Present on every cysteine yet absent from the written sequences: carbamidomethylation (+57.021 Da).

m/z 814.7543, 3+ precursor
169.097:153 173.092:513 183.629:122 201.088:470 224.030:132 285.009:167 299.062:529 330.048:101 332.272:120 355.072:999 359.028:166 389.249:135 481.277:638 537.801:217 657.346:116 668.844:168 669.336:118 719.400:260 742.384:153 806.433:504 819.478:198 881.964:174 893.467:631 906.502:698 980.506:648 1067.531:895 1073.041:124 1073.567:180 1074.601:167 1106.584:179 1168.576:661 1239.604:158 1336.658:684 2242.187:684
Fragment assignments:
mz,ion
389.25,y3 +NKK
719.40,y7
806.43,y8 +S
893.47,y9 +S
980.51,y10 +S
1067.53,y11 +S
1168.58,y12 +T
1239.60,y13 +A
1336.66,y14 +P
668.84,y14^2
1073.04,y23^2
2242.19,y24 +P
201.09,b2 +AE
1106.58,b12
173.09,a2
169.10,internal PA
481.28,internal PPSAK
Interpretation: AEPPSAKPAVASPATSSSSGTTANKK
Match confidence: probable
Could also be: none close
PTMs: none
Chemical formula: C102H172N30O39
Calculated mass: 2441.2398 Da
Matched intensity: 63%
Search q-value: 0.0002
Stretches of unproven order: A1-E2, P4-S12, G20-A23, N24-K26

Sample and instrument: Taxon: Verticillium dahliae JR2. Sample details: strain: JR2; material: mycelium; medium: potato dextrose medium; time: 72 h growth; extract: GFP-Trap affinity pull-down. Enzyme: trypsin. Acquisition instrument: Q Exactive HF. Multiply charged fragments may be listed at their singly charged m/z, since the data were charge-deconvoluted.